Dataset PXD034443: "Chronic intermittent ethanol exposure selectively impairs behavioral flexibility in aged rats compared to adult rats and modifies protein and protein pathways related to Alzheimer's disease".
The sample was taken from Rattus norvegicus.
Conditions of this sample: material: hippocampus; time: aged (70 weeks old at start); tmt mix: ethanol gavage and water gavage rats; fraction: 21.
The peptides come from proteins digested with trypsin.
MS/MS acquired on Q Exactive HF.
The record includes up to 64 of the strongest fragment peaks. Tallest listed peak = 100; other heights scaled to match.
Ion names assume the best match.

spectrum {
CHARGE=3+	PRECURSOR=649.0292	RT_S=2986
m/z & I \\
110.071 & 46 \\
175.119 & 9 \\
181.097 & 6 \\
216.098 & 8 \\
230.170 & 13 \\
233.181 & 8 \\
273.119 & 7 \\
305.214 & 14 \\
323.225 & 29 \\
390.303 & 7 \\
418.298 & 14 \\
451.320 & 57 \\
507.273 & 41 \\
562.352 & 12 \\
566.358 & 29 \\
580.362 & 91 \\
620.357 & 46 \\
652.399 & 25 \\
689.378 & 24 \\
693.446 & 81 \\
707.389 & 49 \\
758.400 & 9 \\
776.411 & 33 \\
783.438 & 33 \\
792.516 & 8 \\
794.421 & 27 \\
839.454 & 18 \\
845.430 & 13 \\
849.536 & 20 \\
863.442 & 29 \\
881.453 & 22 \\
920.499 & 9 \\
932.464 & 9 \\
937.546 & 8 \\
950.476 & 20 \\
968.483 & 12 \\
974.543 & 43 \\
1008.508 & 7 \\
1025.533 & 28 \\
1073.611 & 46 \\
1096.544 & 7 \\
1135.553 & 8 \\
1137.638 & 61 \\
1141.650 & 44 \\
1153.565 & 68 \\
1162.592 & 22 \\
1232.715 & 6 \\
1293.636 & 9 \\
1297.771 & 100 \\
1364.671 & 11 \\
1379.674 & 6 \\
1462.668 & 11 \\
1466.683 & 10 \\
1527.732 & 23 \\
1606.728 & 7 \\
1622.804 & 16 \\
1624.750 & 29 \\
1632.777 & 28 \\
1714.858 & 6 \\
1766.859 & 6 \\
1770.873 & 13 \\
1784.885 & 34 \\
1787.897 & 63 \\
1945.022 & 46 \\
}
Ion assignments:
* 273.119 = int(SQG)
* 305.214 = whole tag
* 451.320 = y1
* 507.273 = b2
* 562.352 = y2-H2O
* 580.362 = y2
* 620.357 = b3
* 689.378 = b4-H2O
* 693.446 = y3
* 707.389 = b4
* 776.411 = b5-H2O
* 792.516 = y4
* 794.421 = b5
* 849.536 = y5
* 863.442 = b6-H2O
* 881.453 = b6
* 950.476 = b7-H2O
* 968.483 = b7
* 1096.544 = b8
* 1135.553 = b9-H2O
* 1153.565 = b9
Peptide call: (tmtpro)-SDISSSSQGVIEK(tmtpro)
Conf.: firm, 99%
Chemical formula: C70[13C]14H143N17[15N]4O30 | Calculated monoisotopic mass: 1944.0661 Da | Precursor error: -0.2 ppm | Share of listed intensity explained: 41% | Bond coverage: 11 of 12 | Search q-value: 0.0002 | Measured neutral mass: 1944.066 Da